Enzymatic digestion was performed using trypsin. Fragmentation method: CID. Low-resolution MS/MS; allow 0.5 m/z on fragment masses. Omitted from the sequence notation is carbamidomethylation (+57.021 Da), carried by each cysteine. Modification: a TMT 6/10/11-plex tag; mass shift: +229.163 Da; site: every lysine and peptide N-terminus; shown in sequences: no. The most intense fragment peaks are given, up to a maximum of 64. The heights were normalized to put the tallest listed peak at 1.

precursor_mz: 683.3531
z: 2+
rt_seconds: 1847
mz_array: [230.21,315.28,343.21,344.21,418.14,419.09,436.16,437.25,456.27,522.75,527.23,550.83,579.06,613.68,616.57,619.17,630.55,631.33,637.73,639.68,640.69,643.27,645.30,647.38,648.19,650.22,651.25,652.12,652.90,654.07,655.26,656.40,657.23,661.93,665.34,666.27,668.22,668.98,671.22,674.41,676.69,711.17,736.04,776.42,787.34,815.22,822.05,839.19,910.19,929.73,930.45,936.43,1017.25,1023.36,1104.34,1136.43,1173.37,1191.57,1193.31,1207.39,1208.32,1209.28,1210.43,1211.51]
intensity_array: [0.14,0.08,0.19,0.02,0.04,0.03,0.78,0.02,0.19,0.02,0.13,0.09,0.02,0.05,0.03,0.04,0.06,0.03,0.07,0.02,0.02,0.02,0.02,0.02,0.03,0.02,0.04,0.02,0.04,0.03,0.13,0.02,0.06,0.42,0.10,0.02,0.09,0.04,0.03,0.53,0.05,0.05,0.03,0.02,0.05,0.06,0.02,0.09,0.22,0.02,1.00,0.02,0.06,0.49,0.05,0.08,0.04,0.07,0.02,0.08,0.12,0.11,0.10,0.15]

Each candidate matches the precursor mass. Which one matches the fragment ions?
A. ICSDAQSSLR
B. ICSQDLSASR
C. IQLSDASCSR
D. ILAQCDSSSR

D, i.e. ILAQCDSSSR. Matched b and y ions: 4 for A, 6 for B, 5 for C and 15 for D.

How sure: secure, 99%
Labelled peaks: {"930.45": "b6", "436.16": "y4", "674.41": "p-H2O(2+)", "1023.36": "y9", "910.19": "y8", "343.21": "b1", "456.27": "b2", "655.26": "b4", "527.23": "b3", "839.19": "y7", "315.28": "a1", "1191.57": "b9", "1017.25": "b7", "815.22": "b5", "1104.34": "b8", "711.17": "y6", "787.34": "a5", "418.14": "y4-H2O", "1173.37": "b9-H2O", "437.25": "y4 isotope", "656.40": "b4 isotope"}